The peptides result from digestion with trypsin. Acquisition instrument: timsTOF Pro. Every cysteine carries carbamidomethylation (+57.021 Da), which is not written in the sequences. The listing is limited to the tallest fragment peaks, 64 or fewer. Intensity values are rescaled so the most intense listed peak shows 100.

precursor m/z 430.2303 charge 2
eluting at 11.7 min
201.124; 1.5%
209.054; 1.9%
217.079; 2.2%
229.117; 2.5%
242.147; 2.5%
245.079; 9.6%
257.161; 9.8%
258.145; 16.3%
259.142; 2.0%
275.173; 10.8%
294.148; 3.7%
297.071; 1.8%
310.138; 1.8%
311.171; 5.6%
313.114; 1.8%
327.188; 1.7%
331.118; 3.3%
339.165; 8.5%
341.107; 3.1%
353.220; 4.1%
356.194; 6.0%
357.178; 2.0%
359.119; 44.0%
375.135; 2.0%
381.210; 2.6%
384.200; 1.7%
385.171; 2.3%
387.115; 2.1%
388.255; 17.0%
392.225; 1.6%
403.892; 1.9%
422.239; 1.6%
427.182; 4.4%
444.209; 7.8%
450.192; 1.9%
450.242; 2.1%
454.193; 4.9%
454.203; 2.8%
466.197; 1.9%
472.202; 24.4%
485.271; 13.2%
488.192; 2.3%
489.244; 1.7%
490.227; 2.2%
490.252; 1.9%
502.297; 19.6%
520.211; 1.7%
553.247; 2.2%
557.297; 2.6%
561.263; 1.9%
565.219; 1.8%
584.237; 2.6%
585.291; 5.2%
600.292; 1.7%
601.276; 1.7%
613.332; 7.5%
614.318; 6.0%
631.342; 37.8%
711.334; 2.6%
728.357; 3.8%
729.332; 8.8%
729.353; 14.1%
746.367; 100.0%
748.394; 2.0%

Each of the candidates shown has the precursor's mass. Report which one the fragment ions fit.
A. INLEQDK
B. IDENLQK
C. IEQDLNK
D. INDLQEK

Option: B; peptide: IDENLQK.

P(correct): 99%
Fragment ions: 201.124 -> a2, 229.117 -> b2, 242.147 -> internal-LQ, 245.079 -> internal-DE, 257.161 -> y2-H2O, 258.145 -> y2-NH3, 275.173 -> y2, 339.165 -> internal-ENL-H2O, 341.107 -> internal-DEN-H2O, 356.194 -> internal-NLQ, 357.178 -> internal-ENL, 359.119 -> internal-DEN, 388.255 -> y3, 444.209 -> a4, 454.193 -> b4-H2O, 472.202 -> b4, 485.271 -> y4-NH3, 502.297 -> y4, 557.297 -> a5, 585.291 -> b5, 613.332 -> y5-H2O, 614.318 -> y5-NH3, 631.342 -> y5, 728.357 -> y6-H2O, 729.332 -> y6-NH3, 746.367 -> y6